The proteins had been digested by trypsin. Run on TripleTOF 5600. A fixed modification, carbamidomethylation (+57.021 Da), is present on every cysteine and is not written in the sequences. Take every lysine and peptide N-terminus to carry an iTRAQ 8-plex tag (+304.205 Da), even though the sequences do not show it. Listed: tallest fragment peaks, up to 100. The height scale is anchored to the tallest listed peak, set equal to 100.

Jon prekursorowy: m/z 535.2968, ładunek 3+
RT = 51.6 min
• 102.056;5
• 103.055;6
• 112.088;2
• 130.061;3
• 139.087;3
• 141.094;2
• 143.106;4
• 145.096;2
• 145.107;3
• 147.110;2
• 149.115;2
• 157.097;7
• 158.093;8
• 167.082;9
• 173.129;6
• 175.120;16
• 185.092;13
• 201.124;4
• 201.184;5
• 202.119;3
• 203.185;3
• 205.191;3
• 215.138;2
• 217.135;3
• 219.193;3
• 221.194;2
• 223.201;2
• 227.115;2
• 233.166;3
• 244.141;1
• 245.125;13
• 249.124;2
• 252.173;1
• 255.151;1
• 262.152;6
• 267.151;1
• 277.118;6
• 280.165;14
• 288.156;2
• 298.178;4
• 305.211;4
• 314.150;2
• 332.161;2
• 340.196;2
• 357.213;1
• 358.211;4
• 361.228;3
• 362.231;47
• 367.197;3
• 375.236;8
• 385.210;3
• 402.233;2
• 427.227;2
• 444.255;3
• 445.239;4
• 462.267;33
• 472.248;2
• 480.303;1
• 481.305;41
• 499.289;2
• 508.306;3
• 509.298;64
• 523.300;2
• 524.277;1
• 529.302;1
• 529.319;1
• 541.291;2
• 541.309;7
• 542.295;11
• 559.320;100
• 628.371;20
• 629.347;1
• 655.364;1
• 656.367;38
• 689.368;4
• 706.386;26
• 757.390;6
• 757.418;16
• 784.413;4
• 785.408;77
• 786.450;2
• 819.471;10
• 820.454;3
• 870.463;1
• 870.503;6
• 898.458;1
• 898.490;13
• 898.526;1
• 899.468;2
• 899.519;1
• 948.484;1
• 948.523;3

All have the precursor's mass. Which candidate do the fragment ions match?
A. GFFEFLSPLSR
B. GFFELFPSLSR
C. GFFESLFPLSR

Which one? B, GFFELFPSLSR.

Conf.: 99%
Ions assigned:
m/z 175.120: y1
m/z 262.152: y2
m/z 375.236: y3
m/z 462.267: y4
m/z 559.320: y5
m/z 280.165: y5++
m/z 706.386: y6
m/z 819.471: y7
m/z 948.523: y8
m/z 362.231: b1
m/z 509.298: b2
m/z 656.367: b3
m/z 785.408: b4
m/z 898.490: b5
m/z 158.093: y1-NH3
m/z 244.141: y2-H2O
m/z 245.125: y2-NH3
m/z 358.211: y3-NH3
m/z 444.255: y4-H2O
m/z 445.239: y4-NH3
m/z 541.309: y5-H2O
m/z 542.295: y5-NH3
m/z 689.368: y6-NH3
m/z 481.305: a2
m/z 628.371: a3
m/z 757.418: a4
m/z 870.503: a5
m/z 529.302: precursor-H2O+++
m/z 157.097: internal-PS-CO
m/z 167.082: internal-PS-H2O
m/z 173.129: internal-SL-CO
m/z 185.092: internal-PS
m/z 201.124: internal-SL
m/z 249.124: internal-FE-CO
m/z 277.118: internal-FE
m/z 288.156: internal-SLS
m/z 298.178: internal-PSL
m/z 314.150: internal-FPS-H2O
m/z 332.161: internal-FPS
m/z 385.210: internal-PSLS
m/z 102.056: Imm-E
m/z 112.088: Imm-R-NH3
m/z 305.211: whole tag